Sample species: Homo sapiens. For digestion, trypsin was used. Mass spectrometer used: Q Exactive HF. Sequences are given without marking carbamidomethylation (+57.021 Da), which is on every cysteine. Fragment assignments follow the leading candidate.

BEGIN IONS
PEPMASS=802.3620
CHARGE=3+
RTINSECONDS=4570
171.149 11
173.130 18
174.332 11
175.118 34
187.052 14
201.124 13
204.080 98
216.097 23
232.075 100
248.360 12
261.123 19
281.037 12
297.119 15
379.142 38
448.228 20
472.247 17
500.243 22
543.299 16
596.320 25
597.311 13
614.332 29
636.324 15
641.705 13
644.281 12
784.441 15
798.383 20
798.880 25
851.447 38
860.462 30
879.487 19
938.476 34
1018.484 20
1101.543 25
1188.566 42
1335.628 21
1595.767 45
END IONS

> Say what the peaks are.
175.118,y1
204.080,a2
216.097,int(SQ)
232.075,b2
261.123,int(PY)
379.142,b3
448.228,y3
798.383,y13(2+)
798.880,y13(2+) 13C
851.447,y7
938.476,y8
1101.543,y9
1188.566,y10
1335.628,y11
1595.767,y13

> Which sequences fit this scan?
CAFSSQEPYFSYSGAFKCLR (near certain)

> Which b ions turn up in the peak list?
b2 and b3.